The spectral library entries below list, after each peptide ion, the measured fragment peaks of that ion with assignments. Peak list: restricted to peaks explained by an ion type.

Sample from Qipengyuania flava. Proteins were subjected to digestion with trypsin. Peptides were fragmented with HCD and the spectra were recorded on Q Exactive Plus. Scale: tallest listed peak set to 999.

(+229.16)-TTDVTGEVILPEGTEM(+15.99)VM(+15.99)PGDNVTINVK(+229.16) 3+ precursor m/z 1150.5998
187.071:64 <internal-GE>
227.102:67 <internal-PE>
376.274:381 <y(1)>
385.173:47 <internal-PEGT>
475.345:82 <y(2)>
483.216:82 <internal-PGDNV>
514.214:57 <internal-PEGTE>
547.289:90 <b(3)>
589.386:547 <y(3)>
643.365:317 <y(10)^2>
646.362:66 <b(4)>
661.246:95 <internal-PEGTEM(+15.99)>
702.466:102 <y(4)>
747.408:104 <b(5)>
803.516:483 <y(5)>
933.471:510 <b(7)>
1016.615:98 <y(7)>
1032.539:528 <b(8)>
1131.643:57 <y(8)>
1145.625:900 <b(9)>
1258.709:999 <b(10)>
1268.703:84 <y(10)-NH3>
1285.727:820 <y(10)>
1432.751:78 <y(11)>
How sure: 99%

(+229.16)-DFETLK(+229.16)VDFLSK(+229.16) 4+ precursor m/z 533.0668
102.055:97 <Imm-E>
120.081:718 <Imm-F>
215.102:48 <internal-VD>
230.170:583 <intact tag>
345.197:95 <b(1)>
376.275:520 <y(1)>
463.307:999 <y(2)>
471.348:45 <internal-LK(+229.16)>
492.265:176 <b(2)>
572.356:157 <internal-K(+229.16)VD>
576.390:212 <y(3)>
587.849:66 <b(6)-H2O^2>
593.314:32 <a(3)>
596.852:456 <b(6)^2>
621.305:199 <b(3)>
646.389:81 <b(7)^2>
647.912:50 <y(7)^2>
694.360:34 <a(4)>
694.887:44 <b(8)-H2O^2>
703.899:849 <b(8)^2>
722.352:201 <b(4)>
777.434:133 <b(9)^2>
835.436:27 <b(5)>
838.480:51 <y(5)>
How sure: 99%

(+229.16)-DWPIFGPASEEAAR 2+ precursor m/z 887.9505
175.119:189 <y(1)>
230.170:199 <intact tag>
317.194:134 <y(3)>
345.196:999 <b(1)>
358.214:29 <internal-PIF>
446.234:64 <y(4)>
503.280:337 <a(2)>
531.275:465 <b(2)>
628.331:68 <b(3)>
713.419:68 <a(4)>
741.406:237 <b(4)>
830.399:45 <y(8)>
878.949:35 <p-H2O^2>
945.501:109 <b(6)>
1034.488:171 <y(10)>
1244.622:551 <y(12)>
1430.699:242 <y(13)>
How sure: 99%